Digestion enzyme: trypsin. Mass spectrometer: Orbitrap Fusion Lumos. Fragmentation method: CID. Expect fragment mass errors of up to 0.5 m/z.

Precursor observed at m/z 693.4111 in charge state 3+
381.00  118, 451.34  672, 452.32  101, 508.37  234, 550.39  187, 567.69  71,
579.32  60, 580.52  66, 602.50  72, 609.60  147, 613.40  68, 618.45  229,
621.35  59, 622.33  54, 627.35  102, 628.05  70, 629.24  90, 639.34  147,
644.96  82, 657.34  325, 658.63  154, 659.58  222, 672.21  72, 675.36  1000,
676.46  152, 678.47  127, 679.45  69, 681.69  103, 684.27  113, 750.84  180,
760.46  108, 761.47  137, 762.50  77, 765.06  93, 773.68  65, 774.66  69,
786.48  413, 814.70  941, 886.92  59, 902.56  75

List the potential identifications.
(+304.21)-LSGNILSYTFQVK(+304.21) (firm, 99%)

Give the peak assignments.
451.34 y1
452.32 y1 isotope
550.39 y2
618.45 b9-H2O 2+
627.35 b9 2+
678.47 y3
679.45 y3 isotope
761.47 a5
765.06 b11 2+
814.70 b12 2+
902.56 b6

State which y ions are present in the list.
y1, y2 and y3.

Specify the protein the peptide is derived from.
Complement component C7 (C7, A0ABK0M8W6), residues 158 to 170.

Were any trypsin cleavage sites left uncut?
Zero.

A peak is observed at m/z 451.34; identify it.
At m/z 451.34 the ion is y1, which denotes the last residue (K), charge 1+.